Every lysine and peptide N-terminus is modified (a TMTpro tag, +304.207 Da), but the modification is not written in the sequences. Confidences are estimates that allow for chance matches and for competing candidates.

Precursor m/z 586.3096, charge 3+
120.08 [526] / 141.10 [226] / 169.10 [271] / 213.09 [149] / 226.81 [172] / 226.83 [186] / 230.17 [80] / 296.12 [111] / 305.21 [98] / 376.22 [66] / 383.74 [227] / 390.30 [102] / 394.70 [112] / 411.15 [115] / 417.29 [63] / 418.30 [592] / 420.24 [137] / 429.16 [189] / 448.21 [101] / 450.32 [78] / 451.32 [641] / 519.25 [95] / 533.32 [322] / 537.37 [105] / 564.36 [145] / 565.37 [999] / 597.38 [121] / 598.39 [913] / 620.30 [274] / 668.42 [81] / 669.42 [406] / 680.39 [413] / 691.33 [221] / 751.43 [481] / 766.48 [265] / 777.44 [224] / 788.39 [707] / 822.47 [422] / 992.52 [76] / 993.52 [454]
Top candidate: DLFAAFPATAGSER [very high]
Mods: only the fixed ones | Formula: C73[13C]7H122N18[15N]2O24 | Monoisotopic mass: 1755.9116 Da | Explained intensity: 36% | Backbone bonds with an ion: 10 of 13 | Protein match: Uncharacterized protein (Bd1260, Q6MNJ3) | Residues: 259-272 | Protein's organism: Bdellovibrio bacteriovorus | Order taken from the database: G11-R14
Matched peaks:
120.08 [526] Imm-F / 141.10 [226] ? / 169.10 [271] ? / 213.09 [149] ? / 226.81 [172] ? / 226.83 [186] ? / 230.17 [80] ? / 296.12 [111] ? / 305.21 [98] cleaved tag / 376.22 [66] ? / 383.74 [227] ? / 390.30 [102] ? / 394.70 [112] y8^2+ / 411.15 [115] ? / 417.29 [63] ? / 418.30 [592] ? / 420.24 [137] b1 / 429.16 [189] ? / 448.21 [101] y4 / 450.32 [78] ? / 451.32 [641] ? / 519.25 [95] y5 / 533.32 [322] b2 / 537.37 [105] ? / 564.36 [145] ? / 565.37 [999] ? / 597.38 [121] ? / 598.39 [913] ? / 620.30 [274] y6 / 668.42 [81] ? / 669.42 [406] ? / 680.39 [413] b3 / 691.33 [221] y7 / 751.43 [481] b4 / 766.48 [265] ? / 777.44 [224] ? / 788.39 [707] y8 / 822.47 [422] b5 / 992.52 [76] ? / 993.52 [454] ?
Likely also present: LFPDTDPAFK (3+), giving y1 451.32, b2 565.37, y2 598.39, y3 669.42, y4 766.48, b4 777.44, b6 993.52

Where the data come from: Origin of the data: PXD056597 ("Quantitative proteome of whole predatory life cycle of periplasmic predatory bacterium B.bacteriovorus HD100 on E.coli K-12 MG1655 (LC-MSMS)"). Origin (species): Bdellovibrio bacteriovorus HD100. Experimental condition: strain: HD100 and K-12 MG1655; material: cell pellet; genotype: wild type; medium: Ca/HEPES buffer. Enzyme: trypsin. The mass spectrometer used for acquisition was Orbitrap Fusion Lumos.